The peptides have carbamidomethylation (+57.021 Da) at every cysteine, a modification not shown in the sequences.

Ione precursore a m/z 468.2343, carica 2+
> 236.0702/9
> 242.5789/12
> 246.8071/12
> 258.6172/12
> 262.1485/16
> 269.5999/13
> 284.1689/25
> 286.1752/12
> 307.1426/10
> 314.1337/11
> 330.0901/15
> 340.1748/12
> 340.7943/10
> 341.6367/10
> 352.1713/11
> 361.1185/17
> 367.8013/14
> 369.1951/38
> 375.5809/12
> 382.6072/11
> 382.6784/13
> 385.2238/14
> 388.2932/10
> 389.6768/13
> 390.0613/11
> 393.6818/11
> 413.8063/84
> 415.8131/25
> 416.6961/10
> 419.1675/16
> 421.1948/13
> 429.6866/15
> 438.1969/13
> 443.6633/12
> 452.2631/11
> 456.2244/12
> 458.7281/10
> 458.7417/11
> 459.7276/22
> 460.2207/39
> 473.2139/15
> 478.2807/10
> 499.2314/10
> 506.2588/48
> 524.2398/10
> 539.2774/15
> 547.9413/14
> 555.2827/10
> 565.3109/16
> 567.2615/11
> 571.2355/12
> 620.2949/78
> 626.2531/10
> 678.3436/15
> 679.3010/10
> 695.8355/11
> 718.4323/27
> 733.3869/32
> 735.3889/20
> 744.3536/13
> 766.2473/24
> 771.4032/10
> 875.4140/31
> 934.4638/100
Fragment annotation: 620.2949 y5, 506.2588 y4, 369.1951 y3, 733.3869 y6, 459.7276 prec-NH3++, 352.1713 y3-NH3, 567.2615 b5
Candidate: AMLNHHGR (95%)
Mods: none
Theoretical neutral mass: 934.4556 Da
Precursor error: -1.6 ppm
Share of listed intensity explained: 20%
Precursor neutral mass: 934.454 Da
Order taken from the database: A1-M2, H6-R8

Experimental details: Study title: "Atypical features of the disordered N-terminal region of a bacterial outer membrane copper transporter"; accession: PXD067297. This sample is of Caulobacter vibrioides NA1000 origin. Sample details: strain: NA1000; medium: PYE. Digestion protease: trypsin. Source instrument: timsTOF Pro.